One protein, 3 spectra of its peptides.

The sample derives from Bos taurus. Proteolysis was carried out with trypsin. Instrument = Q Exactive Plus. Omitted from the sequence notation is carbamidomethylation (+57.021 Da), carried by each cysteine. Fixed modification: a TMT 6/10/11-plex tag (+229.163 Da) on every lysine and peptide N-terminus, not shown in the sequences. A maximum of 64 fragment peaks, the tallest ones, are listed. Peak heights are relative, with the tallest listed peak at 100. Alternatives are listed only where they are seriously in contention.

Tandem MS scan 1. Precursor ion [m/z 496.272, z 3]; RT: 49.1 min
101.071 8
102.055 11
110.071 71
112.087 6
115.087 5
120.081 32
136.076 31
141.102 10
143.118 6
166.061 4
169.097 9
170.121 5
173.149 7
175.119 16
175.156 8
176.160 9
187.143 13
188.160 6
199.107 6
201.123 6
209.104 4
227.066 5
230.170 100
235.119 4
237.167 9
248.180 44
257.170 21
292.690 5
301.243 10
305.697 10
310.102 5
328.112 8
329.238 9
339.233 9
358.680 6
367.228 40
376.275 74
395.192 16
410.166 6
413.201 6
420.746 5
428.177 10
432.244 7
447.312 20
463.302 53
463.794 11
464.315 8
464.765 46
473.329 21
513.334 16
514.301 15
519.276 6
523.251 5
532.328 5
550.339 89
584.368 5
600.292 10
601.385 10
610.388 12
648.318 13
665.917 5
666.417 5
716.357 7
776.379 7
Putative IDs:
- W[+15.9949]SEQTPHK | strong
Fragment ions:
101.07 immonium Q
102.06 immonium E
110.07 immonium H
230.17 whole tag
257.17 y2^2
305.70 y3^2
376.28 y1
432.24 b1
513.33 y2
519.28 b2
610.39 y3
648.32 b3
776.38 b4

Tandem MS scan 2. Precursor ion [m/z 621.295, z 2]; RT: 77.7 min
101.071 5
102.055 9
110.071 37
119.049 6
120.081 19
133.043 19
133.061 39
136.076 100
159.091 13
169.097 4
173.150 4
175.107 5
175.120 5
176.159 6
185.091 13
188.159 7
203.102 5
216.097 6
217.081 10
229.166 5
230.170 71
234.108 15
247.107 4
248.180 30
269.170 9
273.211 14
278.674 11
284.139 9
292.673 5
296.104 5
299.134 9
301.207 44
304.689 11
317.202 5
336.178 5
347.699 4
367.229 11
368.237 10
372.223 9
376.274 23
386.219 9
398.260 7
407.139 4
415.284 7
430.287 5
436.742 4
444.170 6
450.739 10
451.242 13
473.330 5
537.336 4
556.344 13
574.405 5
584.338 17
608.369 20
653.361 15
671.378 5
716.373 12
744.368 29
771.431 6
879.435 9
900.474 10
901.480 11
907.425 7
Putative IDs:
- APWCYTTN | very strong
Fragment ions:
133.04 immonium C(cam)
133.06 y1
136.08 immonium Y
159.09 immonium W
216.10 y2-H2O
217.08 y2-NH3
230.17 whole tag
234.11 y2
273.21 a1
301.21 b1
398.26 b2
444.17 internal PWC
556.34 a3
584.34 b3
716.37 a4
744.37 b4
879.44 a5
907.43 b5

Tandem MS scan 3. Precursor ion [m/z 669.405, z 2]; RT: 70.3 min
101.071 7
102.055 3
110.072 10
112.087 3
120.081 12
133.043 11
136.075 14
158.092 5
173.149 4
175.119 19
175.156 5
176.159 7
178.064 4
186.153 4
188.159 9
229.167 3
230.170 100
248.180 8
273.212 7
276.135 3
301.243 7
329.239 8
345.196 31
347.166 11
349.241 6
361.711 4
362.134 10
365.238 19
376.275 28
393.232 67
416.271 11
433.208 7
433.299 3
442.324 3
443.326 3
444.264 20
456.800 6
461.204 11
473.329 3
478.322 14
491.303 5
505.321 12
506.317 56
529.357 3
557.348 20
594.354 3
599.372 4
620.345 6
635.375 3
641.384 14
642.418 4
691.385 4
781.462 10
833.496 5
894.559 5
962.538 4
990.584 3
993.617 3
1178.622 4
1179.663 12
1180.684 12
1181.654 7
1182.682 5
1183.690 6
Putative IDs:
- DVILYEK | strong
Fragment ions:
102.06 immonium E
136.08 immonium Y
230.17 whole tag
345.20 b1
376.28 y1
416.27 a2
444.26 b2
505.32 y2
529.36 a3
557.35 b3
781.46 y4
833.50 b5
962.54 b6
993.62 y6

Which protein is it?
Plasminogen (PLG, P06868).

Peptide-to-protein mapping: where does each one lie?
DVILYEK (97-103), WSEQTPHK (306-313), APWCYTTN (339-346).

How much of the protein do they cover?
That is 23 of 812 residues, so 3%.